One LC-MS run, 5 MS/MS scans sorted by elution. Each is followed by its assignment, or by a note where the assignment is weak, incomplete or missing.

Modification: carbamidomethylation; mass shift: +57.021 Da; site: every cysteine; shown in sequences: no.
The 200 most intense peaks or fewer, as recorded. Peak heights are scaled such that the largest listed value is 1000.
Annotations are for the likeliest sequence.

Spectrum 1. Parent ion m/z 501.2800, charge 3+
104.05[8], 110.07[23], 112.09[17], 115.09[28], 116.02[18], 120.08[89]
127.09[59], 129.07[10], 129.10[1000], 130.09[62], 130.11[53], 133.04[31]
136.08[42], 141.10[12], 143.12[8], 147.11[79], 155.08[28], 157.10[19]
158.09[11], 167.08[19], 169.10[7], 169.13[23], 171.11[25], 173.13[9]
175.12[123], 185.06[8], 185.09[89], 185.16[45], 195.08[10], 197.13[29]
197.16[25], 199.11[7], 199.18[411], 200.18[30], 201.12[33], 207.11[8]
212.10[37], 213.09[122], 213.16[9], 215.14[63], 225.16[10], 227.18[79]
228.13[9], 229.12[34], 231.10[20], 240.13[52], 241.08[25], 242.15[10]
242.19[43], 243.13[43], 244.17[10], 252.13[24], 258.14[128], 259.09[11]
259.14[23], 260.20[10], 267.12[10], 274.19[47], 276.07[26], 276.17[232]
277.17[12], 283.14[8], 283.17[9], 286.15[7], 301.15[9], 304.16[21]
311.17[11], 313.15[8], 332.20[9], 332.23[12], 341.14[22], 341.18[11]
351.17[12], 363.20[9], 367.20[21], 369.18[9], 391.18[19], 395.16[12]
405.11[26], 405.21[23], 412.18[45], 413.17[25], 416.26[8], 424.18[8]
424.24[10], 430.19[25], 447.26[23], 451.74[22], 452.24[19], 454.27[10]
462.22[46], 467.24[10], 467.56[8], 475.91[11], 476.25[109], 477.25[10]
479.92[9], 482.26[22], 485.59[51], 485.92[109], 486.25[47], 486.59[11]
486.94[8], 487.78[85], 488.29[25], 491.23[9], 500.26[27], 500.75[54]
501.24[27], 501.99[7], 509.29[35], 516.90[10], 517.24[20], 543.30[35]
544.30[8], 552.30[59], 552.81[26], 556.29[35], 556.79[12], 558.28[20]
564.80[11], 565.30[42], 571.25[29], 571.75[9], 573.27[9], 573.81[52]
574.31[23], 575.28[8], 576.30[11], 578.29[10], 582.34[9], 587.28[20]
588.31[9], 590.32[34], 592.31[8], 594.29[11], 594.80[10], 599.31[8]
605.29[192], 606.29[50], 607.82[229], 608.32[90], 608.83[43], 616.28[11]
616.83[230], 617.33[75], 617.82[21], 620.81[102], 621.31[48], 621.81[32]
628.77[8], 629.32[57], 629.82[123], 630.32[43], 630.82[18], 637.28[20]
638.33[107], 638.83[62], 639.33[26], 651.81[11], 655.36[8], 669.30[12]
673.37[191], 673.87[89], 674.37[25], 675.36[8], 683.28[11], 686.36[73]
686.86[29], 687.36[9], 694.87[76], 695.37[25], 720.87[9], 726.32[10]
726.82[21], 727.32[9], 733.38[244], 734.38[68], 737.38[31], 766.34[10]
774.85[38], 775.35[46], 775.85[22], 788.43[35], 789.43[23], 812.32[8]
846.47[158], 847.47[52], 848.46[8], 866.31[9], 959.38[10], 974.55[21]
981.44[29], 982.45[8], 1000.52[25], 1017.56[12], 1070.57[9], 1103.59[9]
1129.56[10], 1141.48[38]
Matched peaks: 175.12 y1 +R | 276.17 y2 +T | 405.21 y3 +E | 476.25 y4 +A | 605.29 y5 +E | 733.38 y6 +K | 367.20 y6(2+) | 846.47 y7 +L | 974.55 y8 +K | 487.78 y8(2+) | 552.30 y9(2+) +E | 616.83 y10(2+) +E | 673.37 y11(2+) +L | 157.10 b1 +[Carbamyl]-L | 158.09 y1-NH3 | 543.30 y9-H2O(2+) | 607.82 y10-H2O(2+) | 129.10 a1 | 242.19 a2 | 213.09 internal-ET-H2O | 215.14 internal-LE-CO | 231.10 internal-ET | 240.13 internal-EK-H2O | 241.08 internal-EE-H2O | 243.13 internal-LE | 258.14 internal-EK | 259.09 internal-EE | 112.09 imm. R-NH3 | 130.11 a1+i | 277.17 y2+i | 477.25 y4+i | 488.29 y8(2+)+i | 552.81 y9(2+)+i | 606.29 y5+i | 608.32 y10-H2O(2+)+i | 608.83 y10-H2O(2+)+2i | 617.33 y10(2+)+i | 673.87 y11(2+)+i | 674.37 y11(2+)+2i | 734.38 y6+i | 847.47 y7+i
Interpretation: [Carbamyl]-LLEEKLKEAETR
How sure: secure
Backbone bonds with an ion: 11 of 11
From protein: Tropomyosin beta chain (TPM2, P07951)
Protein positions: 227-238

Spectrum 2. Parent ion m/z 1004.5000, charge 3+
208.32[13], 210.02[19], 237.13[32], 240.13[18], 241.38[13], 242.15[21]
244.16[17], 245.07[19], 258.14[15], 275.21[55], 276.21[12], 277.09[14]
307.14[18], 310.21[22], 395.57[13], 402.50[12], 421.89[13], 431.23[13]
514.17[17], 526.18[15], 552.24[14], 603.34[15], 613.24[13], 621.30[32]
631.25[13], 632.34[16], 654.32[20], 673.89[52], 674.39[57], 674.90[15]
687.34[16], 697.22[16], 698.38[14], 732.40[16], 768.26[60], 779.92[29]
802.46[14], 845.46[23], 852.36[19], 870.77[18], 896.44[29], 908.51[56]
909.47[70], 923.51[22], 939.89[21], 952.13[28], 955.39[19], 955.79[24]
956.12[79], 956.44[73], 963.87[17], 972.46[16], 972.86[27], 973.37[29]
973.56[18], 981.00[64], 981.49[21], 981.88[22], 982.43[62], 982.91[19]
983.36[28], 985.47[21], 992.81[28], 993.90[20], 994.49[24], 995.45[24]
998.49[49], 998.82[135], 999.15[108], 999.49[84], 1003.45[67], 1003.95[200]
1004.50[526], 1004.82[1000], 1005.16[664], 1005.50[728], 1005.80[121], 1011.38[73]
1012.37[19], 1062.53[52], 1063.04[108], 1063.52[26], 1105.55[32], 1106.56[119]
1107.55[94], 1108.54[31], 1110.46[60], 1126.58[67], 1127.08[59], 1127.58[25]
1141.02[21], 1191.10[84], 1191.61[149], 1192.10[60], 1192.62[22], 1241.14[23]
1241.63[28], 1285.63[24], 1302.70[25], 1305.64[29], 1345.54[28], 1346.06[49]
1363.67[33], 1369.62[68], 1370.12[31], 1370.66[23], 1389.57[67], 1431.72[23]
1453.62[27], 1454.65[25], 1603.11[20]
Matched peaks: 275.21 y2 +KK | 603.34 y5 +QAE | 732.40 y6 +E | 845.46 y7 +L | 973.56 y8 +K | 779.92 y13(2+) | 981.00 y17(2+) | 1062.53 y18(2+) +Y | 1126.58 y19(2+) +K | 1191.10 y20(2+) +E | 985.47 y25(3+) | 631.25 b6 | 1453.62 b13 | 514.17 b5-H2O | 613.24 b6-H2O | 998.49 precursor-H2O(3+) | 998.82 precursor-NH3(3+) | 276.21 y2+i | 999.15 precursor-NH3(3+)+i | 999.49 precursor-NH3(3+)+2i | 1063.04 y18(2+)+i | 1127.08 y19(2+)+i | 1127.58 y19(2+)+2i
Interpretation: GTEDEVEKYSESVKEAQEKLEQAEKK
How sure: probable
Backbone bonds with an ion: 11 of 25
From protein: Tropomyosin beta chain (TPM2, P07951)
Protein positions: 52-77

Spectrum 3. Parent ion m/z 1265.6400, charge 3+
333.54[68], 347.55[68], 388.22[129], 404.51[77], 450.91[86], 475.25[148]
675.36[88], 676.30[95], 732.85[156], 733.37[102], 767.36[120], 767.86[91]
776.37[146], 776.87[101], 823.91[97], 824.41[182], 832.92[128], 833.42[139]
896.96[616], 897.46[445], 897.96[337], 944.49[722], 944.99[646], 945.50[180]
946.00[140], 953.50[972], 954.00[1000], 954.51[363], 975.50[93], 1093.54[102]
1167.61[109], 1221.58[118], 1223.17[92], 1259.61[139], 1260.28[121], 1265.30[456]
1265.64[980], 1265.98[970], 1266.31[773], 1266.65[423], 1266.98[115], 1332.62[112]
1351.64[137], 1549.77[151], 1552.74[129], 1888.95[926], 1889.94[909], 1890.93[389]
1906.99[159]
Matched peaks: 388.22 y4 | 475.25 y5 +S | 675.36 y7 +VT | 975.50 y10 +TAQ | 1221.58 y12 +DM | 1549.77 y15 +SIQ | 1888.95 y18 +PEI | 1351.64 b13 | 676.30 b13(2+) | 732.85 b14(2+) +L | 776.37 b15(2+) +S | 832.92 b16(2+) +L | 896.96 b17(2+) +K | 953.50 b18(2+) +I | 1223.17 b23(2+) | 1332.62 y13-NH3 | 767.36 b15-H2O(2+) | 823.91 b16-H2O(2+) | 824.41 b16-NH3(2+) | 944.49 b18-H2O(2+) | 767.86 b15-H2O(2+)+i | 776.87 b15(2+)+i | 833.42 b16(2+)+i | 897.46 b17(2+)+i | 897.96 b17(2+)+2i | 944.99 b18-H2O(2+)+i | 954.00 b18(2+)+i | 954.51 b18(2+)+2i | 1889.94 y18+i | 1890.93 y18+2i
Interpretation: RAPSVANVGSHCDLSLKIPEISIQDMTAQVTSPSGK picked at isotope +1
How sure: probable
Backbone bonds with an ion: 13 of 35
From protein: Filamin-A (FLNA, P21333)
Protein positions: 2149-2184

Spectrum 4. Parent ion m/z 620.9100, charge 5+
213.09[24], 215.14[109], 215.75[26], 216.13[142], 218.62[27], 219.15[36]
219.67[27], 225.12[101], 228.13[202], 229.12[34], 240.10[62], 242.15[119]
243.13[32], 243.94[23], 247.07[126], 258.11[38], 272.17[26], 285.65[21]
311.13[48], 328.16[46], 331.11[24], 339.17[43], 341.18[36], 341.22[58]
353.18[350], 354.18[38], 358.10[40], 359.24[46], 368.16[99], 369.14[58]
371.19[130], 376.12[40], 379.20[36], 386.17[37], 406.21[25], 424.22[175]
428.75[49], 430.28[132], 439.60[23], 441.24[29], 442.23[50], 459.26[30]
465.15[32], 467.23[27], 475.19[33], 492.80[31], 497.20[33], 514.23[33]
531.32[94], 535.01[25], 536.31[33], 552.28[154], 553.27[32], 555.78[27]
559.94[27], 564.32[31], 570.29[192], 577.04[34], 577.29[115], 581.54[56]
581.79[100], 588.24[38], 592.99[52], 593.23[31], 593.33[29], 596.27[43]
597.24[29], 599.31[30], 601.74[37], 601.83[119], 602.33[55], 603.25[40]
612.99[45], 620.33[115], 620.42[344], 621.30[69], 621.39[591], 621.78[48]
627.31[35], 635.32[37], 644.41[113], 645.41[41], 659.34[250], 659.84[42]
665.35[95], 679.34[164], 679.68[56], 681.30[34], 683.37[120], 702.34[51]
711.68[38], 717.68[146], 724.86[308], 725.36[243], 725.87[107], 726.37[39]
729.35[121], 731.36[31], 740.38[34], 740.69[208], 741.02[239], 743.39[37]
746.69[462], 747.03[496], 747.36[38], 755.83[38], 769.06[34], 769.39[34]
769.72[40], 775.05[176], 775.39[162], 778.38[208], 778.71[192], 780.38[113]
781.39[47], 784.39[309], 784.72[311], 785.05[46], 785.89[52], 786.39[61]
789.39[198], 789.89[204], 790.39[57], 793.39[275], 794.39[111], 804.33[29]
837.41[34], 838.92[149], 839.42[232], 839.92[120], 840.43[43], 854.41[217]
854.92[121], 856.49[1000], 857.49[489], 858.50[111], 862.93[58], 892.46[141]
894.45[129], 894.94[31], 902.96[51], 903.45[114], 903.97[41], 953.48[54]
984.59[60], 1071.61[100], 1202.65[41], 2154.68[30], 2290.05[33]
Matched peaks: 359.24 y3 +ALR | 430.28 y4 +A | 531.32 y5 +T | 644.41 y6 +L | 856.49 y8 +PD | 428.75 y8(2+) | 984.59 y9 +K | 492.80 y9(2+) | 1071.61 y10 +S | 536.31 y10(2+) | 1202.65 y11 +M | 601.83 y11(2+) | 659.34 y12(2+) +D | 724.86 y13(2+) +M | 789.39 y14(2+) +E | 838.92 y15(2+) +V | 903.45 y16(2+) +Q[Deamidated] | 953.48 y25(3+) | 243.13 b2 +EL | 371.19 b3 +Q | 442.23 b4 +A | 570.29 b5 +Q | 683.37 b6 +L | 780.38 y14-H2O(2+) | 894.45 y16-H2O(2+) | 894.94 y16-NH3(2+) | 225.12 b2-H2O | 353.18 b3-H2O | 424.22 b4-H2O | 552.28 b5-H2O | 665.35 b6-H2O | 215.14 a2 | 213.09 internal-PD | 216.13 internal-SK | 228.13 internal-QV | 229.12 internal-VQ[Deamidated] | 240.10 internal-QE-H2O | 242.15 internal-LQ | 247.07 internal-MD | 258.11 internal-QE | 328.16 internal-QAQ | 341.18 internal-KPD | 358.10 internal-EMD-H2O | 368.16 internal-QEQ-H2O | 376.12 internal-EMD | 386.17 internal-QEQ | 441.24 internal-LQAQ | 465.15 internal-MDMS | 475.19 internal-VEMD | 514.23 internal-QEQQ | 354.18 b3-H2O+i | 645.41 y6+i | 659.84 y12(2+)+i | 725.36 y13(2+)+i | 725.87 y13(2+)+2i | 726.37 y13(2+)+3i | 789.89 y14(2+)+i | 790.39 y14(2+)+2i | 839.42 y15(2+)+i | 839.92 y15(2+)+2i | 857.49 y8+i | 858.50 y8+2i
Interpretation: ELQAQLQEQQVQ[Deamidated]VEMDMSKPDLTAALR
How sure: uncertain
Lower-ranked matches: ELQAQLQEQ[Deamidated]QVQVEMDMSKPDLTAALR, outside chance; ELQAQLQEQQ[Deamidated]VQVEMDMSKPDLTAALR, outside chance; ELQAQLQ[Deamidated]EQQVQVEMDMSKPDLTAALR, outside chance
The peaks do not settle the modification site.
From protein: Desmin (DES, P17661)
Protein positions: 249-275

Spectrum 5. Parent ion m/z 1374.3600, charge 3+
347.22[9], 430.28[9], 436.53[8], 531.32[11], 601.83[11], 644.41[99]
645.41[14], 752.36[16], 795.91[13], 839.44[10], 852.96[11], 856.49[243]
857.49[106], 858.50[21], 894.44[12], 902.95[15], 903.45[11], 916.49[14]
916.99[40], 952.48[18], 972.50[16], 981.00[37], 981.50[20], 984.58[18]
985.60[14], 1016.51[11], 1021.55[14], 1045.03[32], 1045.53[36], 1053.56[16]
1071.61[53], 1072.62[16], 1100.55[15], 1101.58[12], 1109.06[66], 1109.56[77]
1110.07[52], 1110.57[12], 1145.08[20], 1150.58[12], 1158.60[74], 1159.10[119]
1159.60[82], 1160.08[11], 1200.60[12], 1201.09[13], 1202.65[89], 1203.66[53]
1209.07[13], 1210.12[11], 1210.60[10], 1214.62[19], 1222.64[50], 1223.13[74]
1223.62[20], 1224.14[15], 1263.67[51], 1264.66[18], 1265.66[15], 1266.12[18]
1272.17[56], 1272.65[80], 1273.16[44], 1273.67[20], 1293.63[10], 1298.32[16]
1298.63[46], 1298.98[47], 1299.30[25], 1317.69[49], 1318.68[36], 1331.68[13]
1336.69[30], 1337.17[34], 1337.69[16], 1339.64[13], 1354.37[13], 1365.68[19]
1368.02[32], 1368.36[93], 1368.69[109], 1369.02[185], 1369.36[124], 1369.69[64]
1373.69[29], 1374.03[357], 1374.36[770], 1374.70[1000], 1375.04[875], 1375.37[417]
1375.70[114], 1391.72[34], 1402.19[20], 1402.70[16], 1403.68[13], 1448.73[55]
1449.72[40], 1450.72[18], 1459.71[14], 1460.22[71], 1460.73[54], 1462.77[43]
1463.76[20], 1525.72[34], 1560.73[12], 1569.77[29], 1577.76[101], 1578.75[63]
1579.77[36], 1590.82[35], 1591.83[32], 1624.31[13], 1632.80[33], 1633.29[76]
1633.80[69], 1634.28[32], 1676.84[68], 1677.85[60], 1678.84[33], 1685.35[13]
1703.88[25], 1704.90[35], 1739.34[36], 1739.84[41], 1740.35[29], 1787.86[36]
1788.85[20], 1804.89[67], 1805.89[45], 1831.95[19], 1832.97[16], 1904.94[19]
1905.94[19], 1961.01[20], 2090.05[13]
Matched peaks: 430.28 y4 | 531.32 y5 +T | 644.41 y6 +L | 856.49 y8 +PD | 984.58 y9 +K | 1071.61 y10 +S | 1202.65 y11 +M | 601.83 y11(2+) | 1317.69 y12 +D | 1448.73 y13 +M | 1577.76 y14 +E | 1676.84 y15 +V | 1804.89 y16 +Q | 902.95 y16(2+) | 952.48 y17(2+) +V | 1016.51 y18(2+) +Q | 1145.08 y20(2+) +EQ | 1209.07 y21(2+) +Q | 752.36 b6 | 1021.55 b8 +IR | 1150.58 b9 +E | 1263.67 b10 +L | 1391.72 b11 +Q | 1462.77 b12 +A | 1590.82 b13 +Q | 795.91 b13(2+) | 1703.88 b14 +L | 1831.95 b15 +Q | 916.49 b15(2+) | 1961.01 b16 +E | 981.00 b16(2+) | 1045.03 b17(2+) +Q | 1109.06 b18(2+) +Q | 1158.60 b19(2+) +V | 1222.64 b20(2+) +Q | 1272.17 b21(2+) +V | 1336.69 b22(2+) +E | 1402.19 b23(2+) +M | 1459.71 b24(2+) +D | 1632.80 b27(2+) +MSK | 1560.73 y14-NH3 | 1787.86 y16-NH3 | 894.44 y16-NH3(2+) | 1200.60 y21-NH3(2+) | 347.22 b3-H2O | 972.50 b16-NH3(2+) | 1100.55 b18-NH3(2+) | 1624.31 b27-NH3(2+) | 1368.02 precursor-H2O(3+) | 1368.36 precursor-NH3(3+) | 1374.03 precursor(3+) | 645.41 y6+i | 857.49 y8+i | 858.50 y8+2i | 903.45 y16(2+)+i | 916.99 b15(2+)+i | 981.50 b16(2+)+i | 1045.53 b17(2+)+i | 1072.62 y10+i | 1109.56 b18(2+)+i | 1110.07 b18(2+)+2i | 1110.57 b18(2+)+3i | 1159.10 b19(2+)+i | 1159.60 b19(2+)+2i | 1203.66 y11+i | 1264.66 b10+i | 1368.69 precursor-NH3(3+)+i | 1369.02 precursor-NH3(3+)+2i | 1369.36 precursor-NH3(3+)+3i | 1374.36 precursor(3+)+i | 1374.70 precursor(3+)+2i | 1375.04 precursor(3+)+3i | 1402.70 b23(2+)+i | 1449.72 y13+i | 1450.72 y13+2i | 1460.22 b24(2+)+i | 1460.73 b24(2+)+2i | 1463.76 b12+i | 1591.83 b13+i | 1633.29 b27(2+)+i | 1633.80 b27(2+)+2i | 1677.85 y15+i | 1678.84 y15+2i | 1704.90 b14+i | 1788.85 y16-NH3+i | 1805.89 y16+i
Interpretation: KVHEEEIRELQAQLQEQQVQVEMDMSKPDLTAALR picked at isotope +1
How sure: uncertain
Lower-ranked matches: KVHEEEIRELQAQLQEQ[Deamidated]QVQVEMDMSKPDLTAALR, outside chance; KVHEEEIRELQAQLQEQQVQ[Deamidated]VEMDMSKPDLTAALR, outside chance; KVHEEEIRELQAQLQEQQ[Deamidated]VQVEMDMSKPDLTAALR, outside chance
From protein: Desmin (DES, P17661)
Protein positions: 241-275

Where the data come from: Taxonomy: Homo sapiens. Sample details: material: saphenous vein tissue; clinical group: varicose vein; extract: 4 M guanidine hydrochloride extract. Proteins were proteolysed with trypsin. Tandem mass spectra were obtained by HCD.